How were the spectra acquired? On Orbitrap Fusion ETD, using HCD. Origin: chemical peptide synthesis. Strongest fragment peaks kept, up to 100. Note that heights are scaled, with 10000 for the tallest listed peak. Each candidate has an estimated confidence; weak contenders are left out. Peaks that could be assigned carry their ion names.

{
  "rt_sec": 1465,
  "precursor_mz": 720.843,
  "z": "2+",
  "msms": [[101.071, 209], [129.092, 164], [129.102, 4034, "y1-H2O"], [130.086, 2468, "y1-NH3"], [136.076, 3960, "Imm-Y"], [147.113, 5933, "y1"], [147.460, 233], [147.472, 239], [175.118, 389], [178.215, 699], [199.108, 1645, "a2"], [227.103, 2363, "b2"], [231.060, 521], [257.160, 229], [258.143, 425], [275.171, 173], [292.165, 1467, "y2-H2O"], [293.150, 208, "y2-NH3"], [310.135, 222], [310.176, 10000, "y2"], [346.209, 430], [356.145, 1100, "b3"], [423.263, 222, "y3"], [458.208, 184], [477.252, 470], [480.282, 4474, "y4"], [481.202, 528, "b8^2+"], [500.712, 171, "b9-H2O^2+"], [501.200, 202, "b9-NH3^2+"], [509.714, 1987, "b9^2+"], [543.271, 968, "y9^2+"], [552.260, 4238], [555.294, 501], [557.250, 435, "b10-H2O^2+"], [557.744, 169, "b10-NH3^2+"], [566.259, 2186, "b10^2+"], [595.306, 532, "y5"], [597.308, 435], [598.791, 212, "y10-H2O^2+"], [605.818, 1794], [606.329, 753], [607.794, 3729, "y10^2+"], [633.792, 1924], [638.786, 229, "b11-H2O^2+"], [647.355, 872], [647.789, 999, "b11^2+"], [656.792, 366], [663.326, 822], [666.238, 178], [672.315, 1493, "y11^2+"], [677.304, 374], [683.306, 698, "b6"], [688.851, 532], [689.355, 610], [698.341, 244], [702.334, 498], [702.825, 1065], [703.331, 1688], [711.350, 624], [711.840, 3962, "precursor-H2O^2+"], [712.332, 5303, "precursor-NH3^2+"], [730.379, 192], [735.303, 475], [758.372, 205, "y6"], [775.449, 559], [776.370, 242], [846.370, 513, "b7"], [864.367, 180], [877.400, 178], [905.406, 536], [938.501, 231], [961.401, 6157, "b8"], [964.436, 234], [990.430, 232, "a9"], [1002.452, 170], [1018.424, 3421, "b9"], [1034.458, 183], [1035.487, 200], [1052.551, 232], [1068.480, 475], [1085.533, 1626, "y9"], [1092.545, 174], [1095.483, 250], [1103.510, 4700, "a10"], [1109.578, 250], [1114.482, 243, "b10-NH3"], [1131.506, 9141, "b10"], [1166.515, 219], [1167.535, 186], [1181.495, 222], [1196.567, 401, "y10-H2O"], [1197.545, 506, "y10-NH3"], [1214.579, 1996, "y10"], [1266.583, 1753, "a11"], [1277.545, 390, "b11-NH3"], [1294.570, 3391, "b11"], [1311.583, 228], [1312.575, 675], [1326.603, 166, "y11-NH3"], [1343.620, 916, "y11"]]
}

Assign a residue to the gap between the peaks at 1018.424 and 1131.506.
The separation is 113.082, consistent with leucine or isoleucine (L/I) at residue mass 113.084.

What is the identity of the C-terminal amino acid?
K (lysine).

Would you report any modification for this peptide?
No, none.

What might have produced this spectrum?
{"PEEGNRYDGIYK": "99%"}

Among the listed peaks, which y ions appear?
y1, y2, y3, y4, y5, y6, y9, y10 and y11.